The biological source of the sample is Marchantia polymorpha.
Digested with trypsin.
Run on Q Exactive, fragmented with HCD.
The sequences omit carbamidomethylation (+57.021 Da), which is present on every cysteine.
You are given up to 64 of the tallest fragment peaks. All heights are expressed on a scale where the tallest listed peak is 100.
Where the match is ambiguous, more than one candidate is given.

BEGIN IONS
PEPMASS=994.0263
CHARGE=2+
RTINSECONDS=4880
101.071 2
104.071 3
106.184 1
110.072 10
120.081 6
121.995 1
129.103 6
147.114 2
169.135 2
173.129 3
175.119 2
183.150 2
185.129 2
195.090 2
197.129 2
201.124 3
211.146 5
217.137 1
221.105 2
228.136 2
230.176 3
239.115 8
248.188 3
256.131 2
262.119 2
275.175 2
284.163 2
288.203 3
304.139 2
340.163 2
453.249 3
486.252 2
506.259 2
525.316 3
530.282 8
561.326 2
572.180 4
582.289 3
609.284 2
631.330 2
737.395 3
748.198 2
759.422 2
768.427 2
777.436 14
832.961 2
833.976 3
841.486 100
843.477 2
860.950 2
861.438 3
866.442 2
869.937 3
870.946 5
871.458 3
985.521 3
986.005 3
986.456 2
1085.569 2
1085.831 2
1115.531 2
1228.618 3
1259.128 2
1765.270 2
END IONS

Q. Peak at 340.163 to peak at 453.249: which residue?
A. The gap comes to 113.086. The residue that fits is leucine or isoleucine (L/I), residue mass 113.084.

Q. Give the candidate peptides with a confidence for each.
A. HTTIEFTGEVLKTPVSLD
Est. probability: 0.99

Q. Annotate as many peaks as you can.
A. 110.072 (imm(H)), 120.081 (imm(F)), 221.105 (b2-H2O), 239.115 (b2), 284.163 (int. PVS), 340.163 (b3), 453.249 (b4), 530.282 (y5), 582.289 (b5), 631.330 (y6), 759.422 (y7), 866.442 (y16-NH3^2+), 870.946 (b16^2+), 985.521 (precursor-NH3^2+), 1115.531 (b10), 1228.618 (b11)

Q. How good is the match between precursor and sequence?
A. The theoretical m/z is 994.0228, which gives an error of +3.6 ppm.

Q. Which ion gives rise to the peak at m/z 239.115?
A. For m/z 239.115, the assignment is b2: the first 2 residues (HT), charge 1+.

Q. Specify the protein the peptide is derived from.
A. Vacuolar proton pump subunit B (AXG93_2584s1400, A0A176VJW0), residues 211 to 228 (shared; other genes: 3).